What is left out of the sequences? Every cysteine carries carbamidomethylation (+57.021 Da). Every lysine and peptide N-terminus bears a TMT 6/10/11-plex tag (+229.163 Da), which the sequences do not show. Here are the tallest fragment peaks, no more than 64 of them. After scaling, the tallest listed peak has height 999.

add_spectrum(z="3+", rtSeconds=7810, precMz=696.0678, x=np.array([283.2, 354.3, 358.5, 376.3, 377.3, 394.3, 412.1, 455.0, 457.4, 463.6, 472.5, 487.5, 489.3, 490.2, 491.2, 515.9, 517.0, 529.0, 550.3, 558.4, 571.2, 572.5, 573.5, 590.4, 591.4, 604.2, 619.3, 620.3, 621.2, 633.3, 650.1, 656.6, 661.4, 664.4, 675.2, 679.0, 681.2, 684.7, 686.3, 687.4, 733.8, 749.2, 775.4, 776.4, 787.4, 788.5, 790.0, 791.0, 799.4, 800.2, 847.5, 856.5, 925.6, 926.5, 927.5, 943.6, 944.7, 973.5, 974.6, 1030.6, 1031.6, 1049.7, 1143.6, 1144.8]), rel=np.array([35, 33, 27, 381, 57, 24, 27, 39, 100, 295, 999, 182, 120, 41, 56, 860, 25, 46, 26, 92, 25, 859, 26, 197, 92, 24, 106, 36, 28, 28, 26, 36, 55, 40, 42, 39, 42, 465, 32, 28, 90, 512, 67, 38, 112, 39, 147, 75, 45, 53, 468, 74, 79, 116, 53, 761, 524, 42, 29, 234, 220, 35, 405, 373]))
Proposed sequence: GAGGFPAWGIPANATLK
Confidence: secure
Could also be: none
Chemical formula: C92[13C]8H154N22[15N]2O24; Calculated monoisotopic mass: 2085.1777 Da; Precursor mass error: +1.9 ppm; Matched intensity: 69%; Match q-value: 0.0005; Protein match: peptidylprolyl isomerase (PAPYR_5019, A0ABQ8UNS6); Protein's organism: Paratrimastix pyriformis; Neutral mass: 2085.182 Da; Order taken from the database: G1-F5, P6-A7, P11-A12
Fragment assignments:
- y1, 376.3
- y2, 489.3
- y3, 590.4
- y4, 661.4
- y5, 775.4
- y7, 943.6
- y7 2+, 472.5
- y8 2+, 529.0
- b5, 619.3
- b7, 787.4
- b8, 973.5
- b8 2+, 487.5
- b9, 1030.6
- b9 2+, 515.9
- b10, 1143.6
- b10 2+, 572.5
- b14 2+, 749.2
- y7-H2O, 925.6
- y7-NH3, 926.5
- y1 iso1, 377.3
- y2 iso1, 490.2
- y3 iso1, 591.4
- b5 iso1, 620.3
- y5 iso1, 776.4
- b7 iso1, 788.5
- y7-NH3 iso1, 927.5
- y7 iso1, 944.7
- b8 iso1, 974.6

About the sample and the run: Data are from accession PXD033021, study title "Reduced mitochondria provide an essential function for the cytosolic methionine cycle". Sample from Paratrimastix pyriformis. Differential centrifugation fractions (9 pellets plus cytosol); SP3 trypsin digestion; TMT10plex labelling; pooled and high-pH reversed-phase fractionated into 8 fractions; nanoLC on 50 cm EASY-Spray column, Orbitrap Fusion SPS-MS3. Recorded for this sample: material: cells; tmt channels: differential centrifugation subcellular fractions (LOPIT). The sample was digested using trypsin. Run on Orbitrap Fusion, fragmented with CID. Fragment masses are of low resolution, good to about 0.5 m/z.